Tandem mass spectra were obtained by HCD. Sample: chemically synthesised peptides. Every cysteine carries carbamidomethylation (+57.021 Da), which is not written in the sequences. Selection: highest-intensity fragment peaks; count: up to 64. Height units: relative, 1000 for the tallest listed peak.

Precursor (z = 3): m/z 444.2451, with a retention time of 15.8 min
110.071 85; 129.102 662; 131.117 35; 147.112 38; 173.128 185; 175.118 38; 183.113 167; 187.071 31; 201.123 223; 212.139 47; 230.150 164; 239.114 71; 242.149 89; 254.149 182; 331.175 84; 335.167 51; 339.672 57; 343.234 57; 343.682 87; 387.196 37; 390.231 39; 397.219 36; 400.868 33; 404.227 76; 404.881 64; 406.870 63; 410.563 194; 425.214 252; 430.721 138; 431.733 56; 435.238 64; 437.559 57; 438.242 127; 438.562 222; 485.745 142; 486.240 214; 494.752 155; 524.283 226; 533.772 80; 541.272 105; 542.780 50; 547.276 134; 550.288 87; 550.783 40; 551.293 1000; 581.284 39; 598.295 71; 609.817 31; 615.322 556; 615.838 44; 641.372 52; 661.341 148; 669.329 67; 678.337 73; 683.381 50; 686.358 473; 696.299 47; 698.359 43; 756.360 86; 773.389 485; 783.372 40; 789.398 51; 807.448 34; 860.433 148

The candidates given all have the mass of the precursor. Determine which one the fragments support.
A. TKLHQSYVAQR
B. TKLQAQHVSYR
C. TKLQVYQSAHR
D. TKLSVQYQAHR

Option B.

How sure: 99%
Peaks accounted for: 110.071 is immonium H | 175.118 is y(1) | 212.139 is b(2)-18 | 230.150 is b(2) | 242.149 is internal-LQ | 331.175 is y(5)^2 | 343.234 is b(3) | 404.227 is b(7)^2 | 410.563 is y(10)^3 | 425.214 is y(3) | 430.721 is y(7)^2 | 438.242 is precursor-18^3 | 485.745 is y(8)-18^2 | 486.240 is y(8)-17^2 | 494.752 is y(8)^2 | 524.283 is y(4) | 542.780 is y(9)-17^2 | 551.293 is y(9)^2 | 661.341 is y(5) | 789.398 is y(6) | 807.448 is b(7) | 860.433 is y(7)